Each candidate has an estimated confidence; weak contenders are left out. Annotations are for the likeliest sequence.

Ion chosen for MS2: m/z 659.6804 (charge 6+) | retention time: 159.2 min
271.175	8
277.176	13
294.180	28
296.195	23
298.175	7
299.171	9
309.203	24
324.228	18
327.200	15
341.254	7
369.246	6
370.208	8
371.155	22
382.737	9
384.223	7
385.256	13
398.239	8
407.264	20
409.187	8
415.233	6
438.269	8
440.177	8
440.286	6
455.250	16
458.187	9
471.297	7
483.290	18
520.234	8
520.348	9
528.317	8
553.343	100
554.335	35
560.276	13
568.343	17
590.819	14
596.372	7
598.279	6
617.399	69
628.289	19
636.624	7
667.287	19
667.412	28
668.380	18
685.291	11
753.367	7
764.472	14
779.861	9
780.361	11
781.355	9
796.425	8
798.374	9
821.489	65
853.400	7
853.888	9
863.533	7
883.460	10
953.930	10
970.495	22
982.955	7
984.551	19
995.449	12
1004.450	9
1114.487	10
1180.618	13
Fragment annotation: 294.180 (y2 +FK) | 407.264 (y3 +I) | 520.348 (y4 +I) | 617.399 (y5 +P) | 309.203 (y5^2+) | 382.737 (y6^2+ +F) | 821.489 (y7 +G) | 984.551 (y8 +Y) | 369.246 (b4) | 440.286 (b5 +A) | 568.343 (b7 +AG) | 667.412 (b8 +V) | 764.472 (b9 +P) | 863.533 (b10 +V) | 341.254 (a4) | 296.195 (internal-VPV) | 298.175 (internal-SPI) | 299.171 (internal-AAGV) | 324.228 (internal-PII) | 327.200 (internal-AIAA) | 371.155 (internal-PGTD) | 415.233 (internal-GFPI) | 458.187 (internal-PGTDS) | 471.297 (internal-FPII)
Candidate: AIAIAAGVPVVPGTDSPISSLHEAHEFSNTYGFPIIFK
Confidence: 90%
PTMs: none
Formula: C184H278N44O53
Monoisotopic mass: 3952.0411 Da
Share of listed intensity explained: 45%
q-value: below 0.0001

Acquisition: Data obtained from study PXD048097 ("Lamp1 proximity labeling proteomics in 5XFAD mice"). The sample was taken from Mus musculus. Sample details: treatment: proximity labeling with Lamp1 bait. Cleaved with trypsin. Mass spectrometer: Q Exactive. Fragmentation method: HCD.